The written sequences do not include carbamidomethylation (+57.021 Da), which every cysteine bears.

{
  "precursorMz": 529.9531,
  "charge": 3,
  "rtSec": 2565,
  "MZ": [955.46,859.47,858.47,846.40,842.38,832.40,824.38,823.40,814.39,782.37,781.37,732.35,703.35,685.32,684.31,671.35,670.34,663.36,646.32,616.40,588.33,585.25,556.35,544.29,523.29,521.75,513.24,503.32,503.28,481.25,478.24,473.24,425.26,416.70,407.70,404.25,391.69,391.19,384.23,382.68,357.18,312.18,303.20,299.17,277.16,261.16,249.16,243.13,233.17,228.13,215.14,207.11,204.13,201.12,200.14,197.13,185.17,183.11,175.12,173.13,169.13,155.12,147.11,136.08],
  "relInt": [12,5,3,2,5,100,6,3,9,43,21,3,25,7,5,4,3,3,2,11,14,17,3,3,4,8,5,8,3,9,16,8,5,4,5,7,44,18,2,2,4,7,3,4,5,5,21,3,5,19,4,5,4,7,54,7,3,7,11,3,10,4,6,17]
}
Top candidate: ESKPVENGMLVTVGK
Probability: 90%
Mods: none | Elemental formula: C68H118N18O23S | Error: +2.3 ppm | Bonds covered: 7 of 14 | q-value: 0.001 | Residues the ladder does not order: E1-E6, N7-M9
Annotated peaks:
y1+ 147.11
y2+ 204.13
y3+ 303.20
y4+ 404.25
y5+ 503.32
b5-H2O+ 523.29
y6+ 616.40
b6+ 670.34
b8-H2O+ 823.40
b8-NH3+ 824.38
Further peaks fit a co-eluting peptide: NIEDYIHR (2+, m/z 530.27): y1+ 175.12, b2+ 228.13, y2+ 312.18, b3+ 357.18, y3+ 425.26, y4+ 588.33, y5+ 703.35, y6+ 832.40

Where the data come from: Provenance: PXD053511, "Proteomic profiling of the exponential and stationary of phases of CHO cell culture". This one is from Cricetulus griseus. Conditions of this sample: strain: CHO-K1GS (non-antibody producing); material: cell pellet; medium: CD FortiCHO with 4 mM L-glutamine; treatment: cycloheximide before harvest; dose: 100 µg/ml for 5 min; time: 96 h (exponential phase). Peptides were generated by digestion with trypsin. Instrument: Orbitrap Eclipse, HCD.